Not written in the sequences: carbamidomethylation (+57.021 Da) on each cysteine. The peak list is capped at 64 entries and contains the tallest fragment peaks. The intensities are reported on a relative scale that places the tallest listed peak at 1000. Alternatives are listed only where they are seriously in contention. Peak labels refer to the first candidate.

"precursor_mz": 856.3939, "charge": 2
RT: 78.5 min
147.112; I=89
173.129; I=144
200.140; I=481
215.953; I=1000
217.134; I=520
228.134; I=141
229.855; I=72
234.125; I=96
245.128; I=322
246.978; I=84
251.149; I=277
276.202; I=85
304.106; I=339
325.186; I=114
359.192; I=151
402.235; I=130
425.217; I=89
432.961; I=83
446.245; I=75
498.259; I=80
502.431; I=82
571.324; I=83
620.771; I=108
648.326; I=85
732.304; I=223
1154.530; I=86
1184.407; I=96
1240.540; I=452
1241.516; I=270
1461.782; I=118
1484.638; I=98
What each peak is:
  147.112 y1
  200.140 a2
  228.134 b2
  325.186 b3
  620.771 y10 2+
  732.304 y6
  1240.540 y10
  1484.638 y12
Candidate: NLPFPTYFPDEDEK
Est. probability: 90%
PTMs: none
Formula: C80H110N16O26
Calculated mass: 1710.7777 Da
Error: -2.6 ppm
Intensity explained: 28%
Protein: Large ribosomal subunit protein uL3m (MRPL3, Q3ZBX6)
Protein positions: 313-326
Measured neutral mass: 1710.773 Da

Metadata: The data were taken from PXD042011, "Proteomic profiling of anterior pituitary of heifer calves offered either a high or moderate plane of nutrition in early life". Organism(s): Bos taurus. Recorded for this sample: material: anterior pituitary; time: 21 weeks of age. The sample was digested using trypsin. Tandem mass spectra were obtained on Q Exactive HF by means of HCD fragmentation.